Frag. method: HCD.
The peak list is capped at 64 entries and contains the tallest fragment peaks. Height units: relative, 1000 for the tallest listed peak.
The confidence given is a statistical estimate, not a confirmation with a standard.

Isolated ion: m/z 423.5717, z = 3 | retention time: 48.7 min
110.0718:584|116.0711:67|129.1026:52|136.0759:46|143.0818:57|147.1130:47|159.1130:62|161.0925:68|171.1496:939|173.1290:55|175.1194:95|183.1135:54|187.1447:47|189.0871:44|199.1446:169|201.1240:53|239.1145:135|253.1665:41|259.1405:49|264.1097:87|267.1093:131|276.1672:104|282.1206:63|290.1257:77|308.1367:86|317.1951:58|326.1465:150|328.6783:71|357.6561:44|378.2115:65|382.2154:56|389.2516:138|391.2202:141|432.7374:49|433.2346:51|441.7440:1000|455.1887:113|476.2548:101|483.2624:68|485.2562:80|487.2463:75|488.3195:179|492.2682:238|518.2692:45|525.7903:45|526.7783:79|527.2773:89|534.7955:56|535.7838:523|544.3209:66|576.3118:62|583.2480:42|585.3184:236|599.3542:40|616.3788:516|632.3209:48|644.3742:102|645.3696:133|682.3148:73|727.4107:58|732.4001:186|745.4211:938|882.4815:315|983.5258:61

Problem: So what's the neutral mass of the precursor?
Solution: Taking the proton mass 1.00728 off the m/z and then multiplying by 3 gives 1267.693 Da.

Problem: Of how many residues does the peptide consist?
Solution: Length: 11 residues.

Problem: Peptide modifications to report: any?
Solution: The answer is no.

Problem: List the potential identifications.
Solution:
1. VVSTHEQVLRT (prob. 99%)

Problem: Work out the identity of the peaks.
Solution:
- Imm-H, 110.0718
- internal ST-CO, 161.0925
- a(2), 171.1496
- internal ST, 189.0871
- b(2), 199.1446
- internal TH, 239.1145
- y(2)-NH3, 259.1405
- internal HE, 267.1093
- y(2), 276.1672
- internal STH-H2O, 308.1367
- internal STH, 326.1465
- y(3), 389.2516
- y(7)-H2O++, 432.7374
- y(7)-NH3++, 433.2346
- y(7)++, 441.7440
- internal STHE, 455.1887
- y(8)-H2O++, 483.2624
- y(4), 488.3195
- y(8)++, 492.2682
- y(9)-H2O++, 526.7783
- y(9)-H2O++ iso1, 527.2773
- y(9)++, 535.7838
- y(10)-H2O++, 576.3118
- y(10)++, 585.3184
- y(5)-NH3, 599.3542
- y(5), 616.3788
- y(6)-H2O, 727.4107
- y(6), 745.4211
- y(7), 882.4815
- y(8), 983.5258

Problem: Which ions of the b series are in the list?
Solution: b2.

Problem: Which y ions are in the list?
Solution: y2, y3, y4, y5, y6, y7, y8, y9 and y10.

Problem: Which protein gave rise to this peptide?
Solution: Keratin, type I cytoskeletal 14 (KRT14, P02533), residues 460 to 470.

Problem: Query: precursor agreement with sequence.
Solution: From the calculated m/z, 423.5701, an error of +3.8 ppm follows.